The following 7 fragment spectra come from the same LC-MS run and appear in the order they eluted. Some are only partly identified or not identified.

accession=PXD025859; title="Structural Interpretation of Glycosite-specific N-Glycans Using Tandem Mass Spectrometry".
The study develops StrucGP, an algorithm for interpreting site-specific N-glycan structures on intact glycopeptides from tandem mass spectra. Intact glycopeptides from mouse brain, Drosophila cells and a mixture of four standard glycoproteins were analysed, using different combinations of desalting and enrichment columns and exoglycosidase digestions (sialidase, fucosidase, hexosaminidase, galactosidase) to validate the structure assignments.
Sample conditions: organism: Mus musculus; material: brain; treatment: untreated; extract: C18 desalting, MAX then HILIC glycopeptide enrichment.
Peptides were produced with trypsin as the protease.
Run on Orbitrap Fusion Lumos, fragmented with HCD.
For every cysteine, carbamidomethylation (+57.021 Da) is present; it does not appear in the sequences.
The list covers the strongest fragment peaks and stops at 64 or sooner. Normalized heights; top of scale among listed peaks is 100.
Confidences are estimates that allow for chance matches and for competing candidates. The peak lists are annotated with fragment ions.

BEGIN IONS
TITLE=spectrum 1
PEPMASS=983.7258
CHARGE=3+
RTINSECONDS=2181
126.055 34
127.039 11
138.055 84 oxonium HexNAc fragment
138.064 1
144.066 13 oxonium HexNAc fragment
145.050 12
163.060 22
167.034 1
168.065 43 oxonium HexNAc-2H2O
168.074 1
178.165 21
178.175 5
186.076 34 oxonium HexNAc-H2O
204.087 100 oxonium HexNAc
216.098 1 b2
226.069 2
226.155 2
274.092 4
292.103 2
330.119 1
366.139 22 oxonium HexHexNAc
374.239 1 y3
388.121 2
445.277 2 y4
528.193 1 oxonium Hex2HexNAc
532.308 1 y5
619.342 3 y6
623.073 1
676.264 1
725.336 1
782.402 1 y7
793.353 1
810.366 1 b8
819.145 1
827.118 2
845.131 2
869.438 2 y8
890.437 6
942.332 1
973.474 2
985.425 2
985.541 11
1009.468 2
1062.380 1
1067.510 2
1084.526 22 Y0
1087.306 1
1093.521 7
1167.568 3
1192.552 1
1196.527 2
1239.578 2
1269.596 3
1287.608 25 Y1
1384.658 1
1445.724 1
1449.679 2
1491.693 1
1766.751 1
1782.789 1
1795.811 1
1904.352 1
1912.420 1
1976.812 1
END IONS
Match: NTSYSSAVQK plus an N-glycan near 1865 Da; its composition is open
How sure: 90%

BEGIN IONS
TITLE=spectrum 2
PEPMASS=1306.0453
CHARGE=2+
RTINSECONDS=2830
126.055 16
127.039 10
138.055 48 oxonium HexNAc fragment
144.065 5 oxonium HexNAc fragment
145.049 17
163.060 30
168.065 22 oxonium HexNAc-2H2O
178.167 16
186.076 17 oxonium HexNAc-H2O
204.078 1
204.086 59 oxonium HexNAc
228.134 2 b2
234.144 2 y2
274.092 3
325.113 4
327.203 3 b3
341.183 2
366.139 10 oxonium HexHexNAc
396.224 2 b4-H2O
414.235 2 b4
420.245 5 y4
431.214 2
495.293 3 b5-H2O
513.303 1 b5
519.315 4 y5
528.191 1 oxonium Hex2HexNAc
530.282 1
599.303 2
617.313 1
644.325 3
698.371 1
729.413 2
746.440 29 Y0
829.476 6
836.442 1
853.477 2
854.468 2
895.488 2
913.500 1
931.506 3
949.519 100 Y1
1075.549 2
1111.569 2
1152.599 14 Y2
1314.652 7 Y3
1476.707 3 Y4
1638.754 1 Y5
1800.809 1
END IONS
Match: IN[+1864.6342]VSVSK
How sure: 90%
Chemical formula: C102H175N11O66
Residues whose order the peaks leave open: I1-N2, S6-K7

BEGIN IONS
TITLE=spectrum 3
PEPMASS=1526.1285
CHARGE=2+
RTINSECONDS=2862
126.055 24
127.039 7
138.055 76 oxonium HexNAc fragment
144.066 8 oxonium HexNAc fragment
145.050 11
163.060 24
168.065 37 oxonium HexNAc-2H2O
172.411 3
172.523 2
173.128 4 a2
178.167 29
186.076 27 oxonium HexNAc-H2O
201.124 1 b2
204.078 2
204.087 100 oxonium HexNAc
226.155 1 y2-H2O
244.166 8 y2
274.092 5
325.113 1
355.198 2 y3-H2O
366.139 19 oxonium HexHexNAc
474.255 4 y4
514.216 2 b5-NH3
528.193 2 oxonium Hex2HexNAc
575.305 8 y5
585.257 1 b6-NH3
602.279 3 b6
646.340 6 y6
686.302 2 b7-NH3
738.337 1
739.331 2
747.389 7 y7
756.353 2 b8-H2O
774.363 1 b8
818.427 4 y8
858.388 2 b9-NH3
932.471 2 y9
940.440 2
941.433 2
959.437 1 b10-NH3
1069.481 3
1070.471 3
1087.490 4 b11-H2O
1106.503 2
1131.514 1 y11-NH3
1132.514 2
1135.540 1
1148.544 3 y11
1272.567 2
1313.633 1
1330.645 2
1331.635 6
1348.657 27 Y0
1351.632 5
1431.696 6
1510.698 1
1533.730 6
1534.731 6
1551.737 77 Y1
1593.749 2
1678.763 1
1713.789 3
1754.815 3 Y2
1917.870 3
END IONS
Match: SISEN[+1702.5813]ATATTEPK
How sure: 90%
Chemical formula: C119H199N17O74
Protein's organism: Mus musculus
Residues whose order the peaks leave open: S1-I2, S3-E4, T10-E11, P12-K13

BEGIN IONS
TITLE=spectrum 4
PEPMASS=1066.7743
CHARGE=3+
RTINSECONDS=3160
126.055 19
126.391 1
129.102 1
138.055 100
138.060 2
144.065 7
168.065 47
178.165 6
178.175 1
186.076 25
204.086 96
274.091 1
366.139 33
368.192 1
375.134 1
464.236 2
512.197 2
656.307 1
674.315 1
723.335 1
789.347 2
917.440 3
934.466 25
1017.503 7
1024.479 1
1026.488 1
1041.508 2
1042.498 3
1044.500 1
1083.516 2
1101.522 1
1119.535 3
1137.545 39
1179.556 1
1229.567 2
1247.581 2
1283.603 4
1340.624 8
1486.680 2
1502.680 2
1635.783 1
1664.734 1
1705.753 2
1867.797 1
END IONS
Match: unidentified

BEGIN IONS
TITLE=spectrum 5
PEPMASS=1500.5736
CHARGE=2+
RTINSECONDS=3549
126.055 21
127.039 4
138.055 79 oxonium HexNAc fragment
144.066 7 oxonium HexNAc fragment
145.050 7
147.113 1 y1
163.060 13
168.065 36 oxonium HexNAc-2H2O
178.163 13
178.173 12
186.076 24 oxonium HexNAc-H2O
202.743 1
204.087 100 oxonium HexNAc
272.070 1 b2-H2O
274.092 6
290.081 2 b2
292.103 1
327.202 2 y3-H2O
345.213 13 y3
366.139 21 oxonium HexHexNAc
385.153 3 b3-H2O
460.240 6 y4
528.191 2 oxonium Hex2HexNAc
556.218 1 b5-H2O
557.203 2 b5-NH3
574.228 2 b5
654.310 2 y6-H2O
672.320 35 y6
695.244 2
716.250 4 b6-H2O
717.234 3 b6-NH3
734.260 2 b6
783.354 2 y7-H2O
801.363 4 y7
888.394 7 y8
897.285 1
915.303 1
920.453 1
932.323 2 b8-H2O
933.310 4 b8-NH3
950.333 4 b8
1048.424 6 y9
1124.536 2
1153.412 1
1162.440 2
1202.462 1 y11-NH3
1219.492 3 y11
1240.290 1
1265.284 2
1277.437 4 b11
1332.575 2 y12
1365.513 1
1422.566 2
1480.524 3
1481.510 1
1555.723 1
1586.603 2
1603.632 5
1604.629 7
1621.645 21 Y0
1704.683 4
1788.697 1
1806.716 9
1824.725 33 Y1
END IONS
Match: ECLGNCSEPDDPTK carrying about 1378 Da of N-glycan of unsettled composition
How sure: 90%

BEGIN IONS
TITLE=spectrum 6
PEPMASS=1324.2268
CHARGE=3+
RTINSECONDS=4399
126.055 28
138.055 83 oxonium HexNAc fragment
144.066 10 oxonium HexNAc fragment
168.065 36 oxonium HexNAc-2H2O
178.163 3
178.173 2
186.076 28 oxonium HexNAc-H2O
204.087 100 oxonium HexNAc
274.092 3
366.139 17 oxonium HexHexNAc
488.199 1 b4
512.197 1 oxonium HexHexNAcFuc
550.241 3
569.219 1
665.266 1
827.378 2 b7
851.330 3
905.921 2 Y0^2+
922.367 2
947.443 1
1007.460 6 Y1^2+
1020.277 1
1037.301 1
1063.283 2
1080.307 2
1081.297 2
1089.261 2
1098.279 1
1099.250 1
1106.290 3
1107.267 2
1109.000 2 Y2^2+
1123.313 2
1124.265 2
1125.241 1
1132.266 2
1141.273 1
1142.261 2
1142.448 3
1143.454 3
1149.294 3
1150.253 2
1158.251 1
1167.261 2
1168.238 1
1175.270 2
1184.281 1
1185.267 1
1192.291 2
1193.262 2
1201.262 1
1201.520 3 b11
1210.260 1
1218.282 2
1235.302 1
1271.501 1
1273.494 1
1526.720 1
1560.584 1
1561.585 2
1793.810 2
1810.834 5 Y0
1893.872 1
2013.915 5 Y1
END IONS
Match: KDDEPLETTGDFNTTK, glycosylated (about 2159 Da of glycan, composition uncertain), taking the precursor as the M+1 isotope peak
How sure: 90%

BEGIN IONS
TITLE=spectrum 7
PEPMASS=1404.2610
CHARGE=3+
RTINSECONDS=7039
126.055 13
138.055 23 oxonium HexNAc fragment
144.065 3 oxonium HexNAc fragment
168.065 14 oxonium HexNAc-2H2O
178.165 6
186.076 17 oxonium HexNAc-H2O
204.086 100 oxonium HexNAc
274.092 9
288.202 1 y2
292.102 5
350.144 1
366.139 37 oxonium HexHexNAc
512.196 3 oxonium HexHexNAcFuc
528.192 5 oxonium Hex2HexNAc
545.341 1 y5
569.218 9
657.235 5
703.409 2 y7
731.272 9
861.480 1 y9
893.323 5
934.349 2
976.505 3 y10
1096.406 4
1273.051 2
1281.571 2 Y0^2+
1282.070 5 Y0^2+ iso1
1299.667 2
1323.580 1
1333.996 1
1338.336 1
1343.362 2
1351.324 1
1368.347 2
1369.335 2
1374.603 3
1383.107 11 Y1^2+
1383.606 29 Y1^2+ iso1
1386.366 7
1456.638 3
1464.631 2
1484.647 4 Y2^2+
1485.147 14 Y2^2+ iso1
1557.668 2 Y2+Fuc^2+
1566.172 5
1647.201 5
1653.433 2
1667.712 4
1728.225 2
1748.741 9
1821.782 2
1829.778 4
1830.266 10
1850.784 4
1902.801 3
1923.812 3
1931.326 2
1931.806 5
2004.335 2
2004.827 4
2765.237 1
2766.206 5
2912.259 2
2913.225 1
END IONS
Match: DDDGGTYTCTANTTLDSASASAVLR, glycosylated (about 1648 Da of glycan, composition uncertain), taking the precursor as the M+1 isotope peak
How sure: 90%